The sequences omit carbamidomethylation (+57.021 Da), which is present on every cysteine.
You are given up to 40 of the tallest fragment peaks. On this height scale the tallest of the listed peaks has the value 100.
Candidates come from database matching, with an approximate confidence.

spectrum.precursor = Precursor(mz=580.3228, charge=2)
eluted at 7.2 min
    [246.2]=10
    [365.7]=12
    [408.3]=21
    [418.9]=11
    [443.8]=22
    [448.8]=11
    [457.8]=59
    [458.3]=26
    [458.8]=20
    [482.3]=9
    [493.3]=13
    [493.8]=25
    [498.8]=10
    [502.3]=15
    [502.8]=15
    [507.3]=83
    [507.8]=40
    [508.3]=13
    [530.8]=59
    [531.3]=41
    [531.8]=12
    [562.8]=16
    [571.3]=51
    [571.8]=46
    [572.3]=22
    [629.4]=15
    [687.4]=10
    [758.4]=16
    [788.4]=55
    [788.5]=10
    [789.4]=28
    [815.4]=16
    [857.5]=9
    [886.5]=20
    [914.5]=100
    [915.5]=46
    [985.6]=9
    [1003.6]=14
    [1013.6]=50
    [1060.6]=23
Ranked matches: {"VGSKTREGVVQ": 0.99}
Precursor error: -4.0 ppm; Share of listed intensity explained: 67%; Bonds covered: 9 of 10; Species: Homo sapiens; Cleavage: one end was not made by the enzyme
Marked peaks:
b9	914.5
b10^2+	507.3
b9^2+	457.8
y10^2+	530.8
y7	788.4
p-H2O^2+	571.3
b10	1013.6
b9 isotope	915.5
y5	531.3
y10	1060.6
b8^2+	408.3
a9	886.5
b8	815.4
b7	758.4
y9^2+	502.3
b6	629.4
y9	1003.6
y9-H2O^2+	493.3
y2	246.2
y6	687.4
y9-H2O or a10	985.6

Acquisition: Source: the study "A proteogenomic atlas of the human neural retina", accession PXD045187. In terms of species, the sample is from Homo sapiens. Conditions of this sample: material: neural retina; clinical group: healthy (no visual impairment). Proteins were digested with chymotrypsin. Acquisition instrument: timsTOF Pro 2. Fragment m/z values are accurate only to about 0.5.